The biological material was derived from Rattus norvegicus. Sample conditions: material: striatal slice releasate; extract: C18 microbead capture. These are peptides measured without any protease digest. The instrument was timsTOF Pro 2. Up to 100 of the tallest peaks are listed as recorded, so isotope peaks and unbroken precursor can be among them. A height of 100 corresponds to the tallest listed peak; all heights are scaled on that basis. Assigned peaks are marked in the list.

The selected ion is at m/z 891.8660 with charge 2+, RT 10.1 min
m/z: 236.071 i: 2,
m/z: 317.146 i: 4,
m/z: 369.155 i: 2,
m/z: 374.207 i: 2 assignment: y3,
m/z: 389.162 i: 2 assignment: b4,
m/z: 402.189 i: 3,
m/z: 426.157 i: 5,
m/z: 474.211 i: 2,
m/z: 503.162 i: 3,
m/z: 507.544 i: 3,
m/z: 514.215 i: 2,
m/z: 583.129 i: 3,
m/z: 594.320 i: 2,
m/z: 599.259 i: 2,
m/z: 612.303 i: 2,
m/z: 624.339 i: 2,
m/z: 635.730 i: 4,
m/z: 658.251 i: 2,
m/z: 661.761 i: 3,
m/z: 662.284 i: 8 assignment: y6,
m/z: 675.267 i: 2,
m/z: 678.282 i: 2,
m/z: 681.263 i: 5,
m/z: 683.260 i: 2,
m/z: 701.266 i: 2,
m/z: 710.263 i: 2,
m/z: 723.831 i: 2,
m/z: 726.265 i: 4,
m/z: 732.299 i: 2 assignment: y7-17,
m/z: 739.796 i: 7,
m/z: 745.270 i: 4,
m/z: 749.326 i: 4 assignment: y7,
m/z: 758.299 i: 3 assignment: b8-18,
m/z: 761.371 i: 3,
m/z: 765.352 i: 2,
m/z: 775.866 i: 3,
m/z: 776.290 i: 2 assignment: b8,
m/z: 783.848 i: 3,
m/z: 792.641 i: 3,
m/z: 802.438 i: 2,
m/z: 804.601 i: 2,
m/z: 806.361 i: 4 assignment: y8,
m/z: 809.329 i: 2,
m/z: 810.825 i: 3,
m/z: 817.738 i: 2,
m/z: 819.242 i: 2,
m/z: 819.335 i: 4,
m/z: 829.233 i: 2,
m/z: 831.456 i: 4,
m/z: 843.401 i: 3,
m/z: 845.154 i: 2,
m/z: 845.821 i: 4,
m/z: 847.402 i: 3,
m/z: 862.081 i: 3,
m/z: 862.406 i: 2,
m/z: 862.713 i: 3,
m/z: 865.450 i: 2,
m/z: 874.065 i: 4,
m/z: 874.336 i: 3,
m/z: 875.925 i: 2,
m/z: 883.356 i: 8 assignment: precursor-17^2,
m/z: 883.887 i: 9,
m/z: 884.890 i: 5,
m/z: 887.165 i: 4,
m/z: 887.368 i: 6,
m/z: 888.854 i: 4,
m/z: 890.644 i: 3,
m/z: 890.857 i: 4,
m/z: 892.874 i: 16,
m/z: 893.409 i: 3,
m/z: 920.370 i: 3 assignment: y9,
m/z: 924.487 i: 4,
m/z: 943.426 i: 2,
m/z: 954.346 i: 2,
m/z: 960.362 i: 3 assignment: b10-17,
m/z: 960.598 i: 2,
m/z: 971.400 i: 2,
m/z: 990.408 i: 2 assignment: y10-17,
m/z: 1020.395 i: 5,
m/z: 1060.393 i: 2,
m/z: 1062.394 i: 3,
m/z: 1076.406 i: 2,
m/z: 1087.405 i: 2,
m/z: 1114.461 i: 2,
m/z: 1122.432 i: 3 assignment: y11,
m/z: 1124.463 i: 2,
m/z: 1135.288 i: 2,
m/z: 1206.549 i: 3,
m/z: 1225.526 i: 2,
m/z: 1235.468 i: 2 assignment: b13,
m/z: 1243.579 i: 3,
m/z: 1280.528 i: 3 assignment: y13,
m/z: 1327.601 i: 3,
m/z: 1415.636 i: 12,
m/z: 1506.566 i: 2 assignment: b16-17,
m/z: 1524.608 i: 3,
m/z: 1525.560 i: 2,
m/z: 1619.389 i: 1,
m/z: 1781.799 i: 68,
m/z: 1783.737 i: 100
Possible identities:
- ASETNGTDSNGSNSSNIQ | 90%
PTMs: none; Elemental formula: C66H107N23O35; Bond coverage: 10 of 17; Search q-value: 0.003